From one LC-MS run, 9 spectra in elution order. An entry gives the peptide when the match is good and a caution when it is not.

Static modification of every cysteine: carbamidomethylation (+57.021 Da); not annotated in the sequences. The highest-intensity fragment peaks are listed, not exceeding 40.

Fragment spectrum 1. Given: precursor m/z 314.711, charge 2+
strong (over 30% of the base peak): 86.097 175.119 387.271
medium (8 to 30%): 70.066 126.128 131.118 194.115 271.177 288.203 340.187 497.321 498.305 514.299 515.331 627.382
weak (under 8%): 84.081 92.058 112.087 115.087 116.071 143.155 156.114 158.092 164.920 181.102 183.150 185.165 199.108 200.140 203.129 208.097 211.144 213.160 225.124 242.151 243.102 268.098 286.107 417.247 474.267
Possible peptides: none found
Measured neutral mass: 627.407 Da

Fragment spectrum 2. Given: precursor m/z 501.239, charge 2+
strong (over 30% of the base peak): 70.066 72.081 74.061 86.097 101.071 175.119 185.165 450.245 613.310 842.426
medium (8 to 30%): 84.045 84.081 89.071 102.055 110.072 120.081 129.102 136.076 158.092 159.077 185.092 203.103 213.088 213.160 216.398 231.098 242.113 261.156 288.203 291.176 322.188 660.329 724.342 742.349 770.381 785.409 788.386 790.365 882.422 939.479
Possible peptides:
* TGTEYQFR (confident, 99%)
Measured neutral mass: 1000.463 Da
Identified fragments: y4 = 613.310; a1 = 74.061; immonium Q = 101.071; y1 = 175.119; y3 = 450.245; immonium E-H2O = 84.045; b2 = 159.077; y5 = 742.349; y2 = 322.188; immonium E = 102.055; immonium Y = 136.076; immonium F = 120.081; b3-H2O = 242.113; y5-H2O = 724.342; y1-NH3 = 158.092

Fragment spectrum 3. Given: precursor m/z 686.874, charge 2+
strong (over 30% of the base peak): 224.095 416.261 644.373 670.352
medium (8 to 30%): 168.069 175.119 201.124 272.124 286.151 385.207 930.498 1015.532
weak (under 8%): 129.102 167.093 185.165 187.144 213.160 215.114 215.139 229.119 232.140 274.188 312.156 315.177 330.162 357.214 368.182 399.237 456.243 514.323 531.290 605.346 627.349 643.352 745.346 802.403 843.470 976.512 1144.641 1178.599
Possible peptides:
* EVTISSLEPNRK (probable, 90%)
Measured neutral mass: 1371.733 Da
Identified fragments: y8 = 930.498; a2 = 201.124; b3-H2O = 312.156; y7 = 843.470; b2 = 229.119; b3 = 330.162; y5 = 643.352; y1-H2O = 129.102; y10 = 1144.641

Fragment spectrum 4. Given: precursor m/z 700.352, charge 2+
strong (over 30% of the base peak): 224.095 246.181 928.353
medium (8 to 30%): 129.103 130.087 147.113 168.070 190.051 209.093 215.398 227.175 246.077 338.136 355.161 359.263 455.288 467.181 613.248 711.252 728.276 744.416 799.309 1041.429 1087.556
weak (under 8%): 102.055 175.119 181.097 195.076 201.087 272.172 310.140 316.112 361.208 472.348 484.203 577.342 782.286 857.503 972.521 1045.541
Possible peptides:
* GAPEEHCFLVLK (probable, 90%)
Measured neutral mass: 1398.689 Da
Identified fragments: b8 = 928.353; y1 = 147.113; y1-H2O = 129.103; y1-NH3 = 130.087; b9 = 1041.429; y3 = 359.263; b4 = 355.161; immonium E = 102.055; y4 = 472.348; b5 = 484.203; y8 = 1045.541

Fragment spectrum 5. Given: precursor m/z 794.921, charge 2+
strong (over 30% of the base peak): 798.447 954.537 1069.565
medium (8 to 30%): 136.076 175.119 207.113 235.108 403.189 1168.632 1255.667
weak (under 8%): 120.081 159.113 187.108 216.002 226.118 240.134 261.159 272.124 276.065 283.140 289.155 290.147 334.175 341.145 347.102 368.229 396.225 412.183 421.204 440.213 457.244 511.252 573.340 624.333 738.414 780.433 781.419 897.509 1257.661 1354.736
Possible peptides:
* AYVSVDGVPQGILDR (confident, 99%)
Measured neutral mass: 1587.827 Da
Identified fragments: y7 = 798.447; y9 = 954.537; y10 = 1069.565; a2 = 207.113; b2 = 235.108; y12 = 1255.667; y1 = 175.119; immonium Y = 136.076; y11 = 1168.632; y7-NH3 = 781.419; VS internal = 187.108; b3 = 334.175; y5 = 573.340; y8 = 897.509; y13 = 1354.736; PQGILD internal = 624.333; PQGI internal = 396.225; b4 = 421.204; VS-CO internal = 159.113; VDG internal = 272.124; PQ internal = 226.118; PQG internal = 283.140; y7-H2O = 780.433; y2 = 290.147

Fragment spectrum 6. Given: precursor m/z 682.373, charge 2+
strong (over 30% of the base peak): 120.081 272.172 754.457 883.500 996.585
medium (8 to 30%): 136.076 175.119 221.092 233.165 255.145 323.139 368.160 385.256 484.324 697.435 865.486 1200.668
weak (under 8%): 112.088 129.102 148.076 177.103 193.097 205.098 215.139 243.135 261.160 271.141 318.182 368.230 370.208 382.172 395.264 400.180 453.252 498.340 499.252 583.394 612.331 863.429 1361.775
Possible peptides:
* YGFIEGNVVIPR (confident, 99%)
Measured neutral mass: 1362.731 Da
Identified fragments: y8 = 883.500; immonium F = 120.081; y7 = 754.457; y9 = 996.585; y2 = 272.172; b3 = 368.160; b2 = 221.092; y4 = 484.324; immonium Y = 136.076; FI-CO internal = 233.165; y3 = 385.256; y1 = 175.119; y8-H2O = 865.486; y6 = 697.435; y11 = 1200.668; y2-NH3 = 255.145; y5 = 583.394; EGNV internal = 400.180; GNV internal = 271.141; GF-CO internal = 177.103; IE internal = 243.135; a2 = 193.097; GF internal = 205.098; IE-CO internal = 215.139; GNVV internal = 370.208; FI internal = 261.160; GFI internal = 318.182; y3-NH3 = 368.230; immonium R-NH3 = 112.088

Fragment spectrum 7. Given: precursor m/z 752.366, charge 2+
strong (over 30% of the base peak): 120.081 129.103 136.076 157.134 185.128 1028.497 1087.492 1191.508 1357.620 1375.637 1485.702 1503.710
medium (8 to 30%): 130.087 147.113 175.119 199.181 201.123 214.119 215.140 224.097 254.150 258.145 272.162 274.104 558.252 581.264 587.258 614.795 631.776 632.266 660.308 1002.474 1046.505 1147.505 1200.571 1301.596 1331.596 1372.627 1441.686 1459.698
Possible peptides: no peptide assigned
Measured neutral mass: 1502.717 Da

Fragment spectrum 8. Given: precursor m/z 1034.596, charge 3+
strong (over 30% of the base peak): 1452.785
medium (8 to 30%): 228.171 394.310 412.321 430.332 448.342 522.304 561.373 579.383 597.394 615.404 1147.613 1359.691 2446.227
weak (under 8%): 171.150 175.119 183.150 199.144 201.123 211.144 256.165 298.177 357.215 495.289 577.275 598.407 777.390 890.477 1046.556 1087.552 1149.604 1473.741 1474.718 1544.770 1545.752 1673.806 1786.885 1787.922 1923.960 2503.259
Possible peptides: unknown
Measured neutral mass: 3100.766 Da

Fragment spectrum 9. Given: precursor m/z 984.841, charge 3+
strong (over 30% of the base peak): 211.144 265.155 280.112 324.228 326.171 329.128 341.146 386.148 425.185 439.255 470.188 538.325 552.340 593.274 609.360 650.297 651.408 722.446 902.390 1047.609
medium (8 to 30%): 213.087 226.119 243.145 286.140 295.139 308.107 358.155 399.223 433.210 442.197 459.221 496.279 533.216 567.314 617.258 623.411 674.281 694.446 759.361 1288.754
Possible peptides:
* LPIIDVAPLDIGAPDQEFGLDIGPACFV (probable, 90%)
Measured neutral mass: 2951.501 Da
Identified fragments: b10 = 1047.609; b7 = 722.446; PIIDVA internal = 609.360; PIID internal = 439.255; PDQ internal = 341.146; PDQE internal = 470.188; PLD internal = 326.171; y6 = 650.297; b3 = 324.228; y3 = 425.185; PAC internal = 329.128; y2 = 265.155; y5 = 593.274; PIIDV internal = 538.325; b6 = 651.408; b2 = 211.144; b5 = 552.340; GPAC internal = 386.148; b13 = 1288.754; DVA internal = 286.140; PLDIG internal = 496.279; GAP internal = 226.119; a6 = 623.411; PLDIGA internal = 567.314; IDVA internal = 399.223; PDQEF internal = 617.258; a7 = 694.446; PDQEFG internal = 674.281; FGLD internal = 433.210

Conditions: The sample was sourced from Mus musculus. The sample: strain: C57BL/6; material: knee joint cartilage; health: osteoarthritis (anterior cruciate ligament transection). Peptides were generated by digestion with trypsin. Spectra were acquired on Q Exactive HF.